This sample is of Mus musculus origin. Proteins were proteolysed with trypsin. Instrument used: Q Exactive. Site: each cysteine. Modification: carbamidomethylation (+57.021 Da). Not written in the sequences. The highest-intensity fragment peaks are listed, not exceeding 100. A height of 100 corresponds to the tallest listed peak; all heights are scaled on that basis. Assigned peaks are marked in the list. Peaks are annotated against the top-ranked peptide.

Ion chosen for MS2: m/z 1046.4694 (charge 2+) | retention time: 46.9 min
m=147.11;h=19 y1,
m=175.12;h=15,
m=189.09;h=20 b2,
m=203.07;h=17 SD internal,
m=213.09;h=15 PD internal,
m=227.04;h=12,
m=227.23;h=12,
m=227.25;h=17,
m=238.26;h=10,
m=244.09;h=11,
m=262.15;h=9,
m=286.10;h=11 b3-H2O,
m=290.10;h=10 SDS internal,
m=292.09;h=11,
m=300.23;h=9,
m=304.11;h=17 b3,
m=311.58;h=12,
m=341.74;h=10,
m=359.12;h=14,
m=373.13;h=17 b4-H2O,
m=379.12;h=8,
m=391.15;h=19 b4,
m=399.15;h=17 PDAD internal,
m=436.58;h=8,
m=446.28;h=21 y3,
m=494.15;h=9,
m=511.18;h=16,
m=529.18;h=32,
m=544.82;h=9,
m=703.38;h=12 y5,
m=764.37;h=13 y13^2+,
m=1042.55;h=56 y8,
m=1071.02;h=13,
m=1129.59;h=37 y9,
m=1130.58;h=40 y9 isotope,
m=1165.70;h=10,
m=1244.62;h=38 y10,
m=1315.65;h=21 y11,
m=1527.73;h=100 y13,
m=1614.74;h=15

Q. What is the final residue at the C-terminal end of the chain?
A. Lysine, i.e. K.

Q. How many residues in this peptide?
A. It has 19 residues.

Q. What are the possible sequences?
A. TSDSSSPDADSPLEEQWLK
How sure: confident

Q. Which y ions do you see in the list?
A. y1, y3, y5, y8, y9, y10, y11 and y13.

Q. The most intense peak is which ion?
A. m/z 1527.73: y13, the last 13 residues (PDADSPLEEQWLK), charge 1+.